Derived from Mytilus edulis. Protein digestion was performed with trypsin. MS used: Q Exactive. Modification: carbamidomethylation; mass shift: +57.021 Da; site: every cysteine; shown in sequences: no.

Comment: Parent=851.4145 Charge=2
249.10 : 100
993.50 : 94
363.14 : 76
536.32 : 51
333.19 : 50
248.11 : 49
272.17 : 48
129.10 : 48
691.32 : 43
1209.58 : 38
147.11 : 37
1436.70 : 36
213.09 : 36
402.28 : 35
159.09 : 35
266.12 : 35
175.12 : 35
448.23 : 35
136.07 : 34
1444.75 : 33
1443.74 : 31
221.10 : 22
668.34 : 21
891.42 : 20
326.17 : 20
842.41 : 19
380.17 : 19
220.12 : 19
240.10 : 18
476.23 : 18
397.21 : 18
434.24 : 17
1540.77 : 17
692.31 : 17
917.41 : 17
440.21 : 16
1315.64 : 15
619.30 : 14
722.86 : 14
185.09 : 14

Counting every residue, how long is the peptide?
Its length is 14 residues.

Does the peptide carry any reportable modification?
No.

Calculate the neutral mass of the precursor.
With 1.00728 as the proton mass, (m/z − 1.00728) × 2 = 1700.814 Da.

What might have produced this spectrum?
QHNITDPEVAYTWK, probability 99%

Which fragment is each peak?
ion	m/z
b2-NH3	249.10
y8	993.50
b3-NH3	363.14
y2	333.19
b2-H2O	248.11
y1-H2O	129.10
b6-H2O	691.32
y10	1209.58
y1	147.11
y12	1436.70
int. DP	213.09
immonium W	159.09
b2	266.12
immonium Y	136.07
y5	668.34
int. PEV	326.17
precursor-H2O²⁺	842.41
b3	380.17
b4-NH3	476.23
int. PEVA	397.21
y3	434.24
b6-NH3	692.31
b8-H2O	917.41
y7-NH3²⁺	440.21
int. DP-CO	185.09

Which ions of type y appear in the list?
y1, y2, y3, y5, y8, y10 and y12.

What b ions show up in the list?
b2 and b3.